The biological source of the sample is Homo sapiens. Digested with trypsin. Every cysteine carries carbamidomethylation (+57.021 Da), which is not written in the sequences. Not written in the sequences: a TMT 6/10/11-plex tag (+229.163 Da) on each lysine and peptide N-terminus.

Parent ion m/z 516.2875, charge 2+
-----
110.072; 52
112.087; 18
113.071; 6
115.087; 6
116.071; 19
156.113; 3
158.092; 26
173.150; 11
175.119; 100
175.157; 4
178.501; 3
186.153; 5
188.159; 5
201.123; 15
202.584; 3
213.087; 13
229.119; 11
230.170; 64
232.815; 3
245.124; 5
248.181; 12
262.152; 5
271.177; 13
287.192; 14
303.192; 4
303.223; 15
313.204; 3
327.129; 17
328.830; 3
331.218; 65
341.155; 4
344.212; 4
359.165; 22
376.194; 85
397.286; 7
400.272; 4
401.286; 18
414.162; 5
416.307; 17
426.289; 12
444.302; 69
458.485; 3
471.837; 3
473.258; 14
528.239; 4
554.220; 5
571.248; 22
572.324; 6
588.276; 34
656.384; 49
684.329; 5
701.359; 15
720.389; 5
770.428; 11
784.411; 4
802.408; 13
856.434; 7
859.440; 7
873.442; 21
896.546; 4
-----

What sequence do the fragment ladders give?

The neutral mass calculated from the precursor m/z 516.2875 and charge 2+ is 1030.560 Da.

y-ion series, C-terminus onward, starting at 19.018 (water plus a proton):
y1 175.119: +156.101 = R
y2 262.152: +87.033 = S
y3 376.194: +114.042 = N
y5 588.276: +212.082 = possibly D + P (order not shown)
y6 701.359: +113.083 = L/I
Step from the final y ion to the whole peptide (MH+): 330.21 = T with the terminal +229.16

b series, reading in from the N-terminus, initial value a proton (1.007):
b1 331.218: +330.211 = T with the terminal +229.16
b2 444.302: +113.084 = L/I
b4 656.384: +212.082 = possibly D + P (order not shown)
b5 770.428: +114.044 = N
What is left from the last b ion to MH+ less water: 243.13 = possibly R + S (order not shown)

Sequence with mass gaps: TL(212.082 Da)NSR. Leu and Ile weigh the same, so both are written L.

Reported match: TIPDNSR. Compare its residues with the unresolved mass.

PD accounts for the 212.082 gap (calc. 212.080).
Calculated mass 1030.561 Da; observed 1030.560 Da.

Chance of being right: 0.95
Assigned peaks: y1 +R 175.119 | y2 +S 262.152 | y3 +N 376.194 | y5 +PD 588.276 | y6 +I 701.359 | b1 +T 331.218 | b2 +I 444.302 | b4 +PD 656.384 | b5 +N 770.428 | y1-NH3 158.092 | y2-NH3 245.124 | y3-NH3 359.165 | y5-NH3 571.248 | y6-NH3 684.329 | b2-H2O 426.289 | a1 303.223 | a2 416.307 | PD internal 213.087 | PDN internal 327.129 | PDNS internal 414.162 | imm. R-NH3 112.087 | intact tag 230.170